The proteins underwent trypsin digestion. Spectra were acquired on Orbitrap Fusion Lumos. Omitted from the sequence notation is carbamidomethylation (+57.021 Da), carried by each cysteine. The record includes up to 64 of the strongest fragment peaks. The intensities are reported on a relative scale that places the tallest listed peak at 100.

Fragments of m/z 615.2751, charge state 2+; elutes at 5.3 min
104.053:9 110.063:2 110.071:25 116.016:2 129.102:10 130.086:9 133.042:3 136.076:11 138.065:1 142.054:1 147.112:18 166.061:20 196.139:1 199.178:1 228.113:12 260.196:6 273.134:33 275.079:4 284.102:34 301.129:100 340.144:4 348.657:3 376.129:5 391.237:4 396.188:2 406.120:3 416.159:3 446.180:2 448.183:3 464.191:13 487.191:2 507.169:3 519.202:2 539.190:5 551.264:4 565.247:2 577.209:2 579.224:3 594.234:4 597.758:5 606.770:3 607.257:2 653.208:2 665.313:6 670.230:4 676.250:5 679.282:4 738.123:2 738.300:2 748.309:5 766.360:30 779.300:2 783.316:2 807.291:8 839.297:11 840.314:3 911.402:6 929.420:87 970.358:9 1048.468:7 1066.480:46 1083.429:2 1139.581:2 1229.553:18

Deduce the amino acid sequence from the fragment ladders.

The 2+ precursor at m/z 615.2751 corresponds to a neutral mass of 1228.536 Da.

Start at 19.018 (water plus a proton) and follow the y series from the C-terminus:
y1 147.112: +128.094 = K
y2 260.196: +113.084 = L/I
y3 391.237: +131.041 = M
y4 551.264: +160.027 = C(+57.02)
y5 665.313: +114.049 = N
y6 766.360: +101.047 = T
y7 929.420: +163.060 = Y
y8 1066.480: +137.060 = H
Taking the last y ion from MH+ leaves 163.06 = Y

b series read N-terminus first; origin at a proton (1.007):
b2 301.129: +300.122 = a mass that would fit H + Y, or N + W
b3 464.191: +163.062 = Y
b5 679.282: +215.091 = a mass that would fit N + T, or Q + S
b7 970.358: +291.076 = a mass that would fit C(+57.02) + M
b8 1083.429: +113.071 = L/I
Last b -> MH+ - H2O (whole peptide): 128.10 = K

YHYTNCMIK, calculated mass 1228.537 Da, is the peptide that was matched. The steps do not tell L from I, so the letters chosen there are not shown by the ladders.

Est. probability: 0.99
Marked peaks: 104.053 immonium M; 110.071 immonium H; 129.102 y1-H2O; 130.086 y1-NH3; 133.042 immonium C(cam); 136.076 immonium Y; 147.112 y1; 260.196 y2; 273.134 a2; 275.079 internal NC; 301.129 b2; 340.144 b5++; 376.129 internal TNC; 391.237 y3; 406.120 internal NCM; 446.180 b3-H2O; 464.191 b3; 507.169 internal TNCM; 519.202 internal NCMI; 539.190 internal YTNC; 551.264 y4; 665.313 y5; 679.282 b5; 766.360 y6; 911.402 y7-H2O; 929.420 y7; 970.358 b7; 1048.468 y8-H2O; 1066.480 y8; 1083.429 b8